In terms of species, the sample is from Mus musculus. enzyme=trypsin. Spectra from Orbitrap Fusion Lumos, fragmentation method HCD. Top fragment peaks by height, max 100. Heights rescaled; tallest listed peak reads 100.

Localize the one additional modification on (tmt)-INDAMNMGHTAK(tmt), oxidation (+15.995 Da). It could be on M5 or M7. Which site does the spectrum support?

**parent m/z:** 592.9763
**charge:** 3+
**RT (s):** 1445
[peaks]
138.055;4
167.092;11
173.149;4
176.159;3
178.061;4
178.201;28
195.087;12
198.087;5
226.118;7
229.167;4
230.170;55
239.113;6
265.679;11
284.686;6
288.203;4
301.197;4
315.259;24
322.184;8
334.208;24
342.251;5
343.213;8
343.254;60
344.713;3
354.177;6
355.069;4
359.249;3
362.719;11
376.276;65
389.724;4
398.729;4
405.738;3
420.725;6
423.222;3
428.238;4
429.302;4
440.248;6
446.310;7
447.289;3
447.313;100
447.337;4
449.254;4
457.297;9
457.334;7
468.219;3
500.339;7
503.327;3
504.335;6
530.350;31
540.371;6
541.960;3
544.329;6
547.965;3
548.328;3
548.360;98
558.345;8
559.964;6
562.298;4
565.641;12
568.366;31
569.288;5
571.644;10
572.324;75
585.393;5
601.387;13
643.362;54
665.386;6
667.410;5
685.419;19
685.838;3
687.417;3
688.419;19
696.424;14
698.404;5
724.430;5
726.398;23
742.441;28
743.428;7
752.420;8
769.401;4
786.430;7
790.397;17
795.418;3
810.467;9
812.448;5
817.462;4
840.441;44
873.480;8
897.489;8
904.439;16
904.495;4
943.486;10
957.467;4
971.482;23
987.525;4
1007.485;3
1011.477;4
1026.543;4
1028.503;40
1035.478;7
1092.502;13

Take b5 at 790.397, y6 at 873.480 and b6 at 904.439: this evidence fits M5 and not M7. The site is M5: (tmt)-INDAM(ox)NMGHTAK(tmt).

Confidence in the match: 0.99
Fragment matches: 167.092 [internal GH-CO], 195.087 [internal GH], 230.170 [intact tag], 239.113 [internal HT], 265.679 [y3-H2O++], 315.259 [a1], 334.208 [y4-H2O++], 343.213 [y4++], 343.254 [b1], 359.249 [y1-NH3], 362.719 [y5-H2O++], 376.276 [y1], 428.238 [y6-H2O++], 429.302 [a2], 447.313 [y2], 457.297 [b2], 530.350 [y3-H2O], 544.329 [a3], 548.360 [y3], 571.644 [prec-CH4SO+++], 572.324 [b3], 643.362 [b4], 667.410 [y4-H2O], 685.419 [y4], 724.430 [y5-H2O], 726.398 [b5-CH4SO], 742.441 [y5], 790.397 [b5], 840.441 [b6-CH4SO], 873.480 [y6], 904.439 [b6], 971.482 [b7-CH4SO], 987.525 [y7], 1007.485 [a7], 1028.503 [b8-CH4SO], 1035.478 [b7], 1092.502 [b8]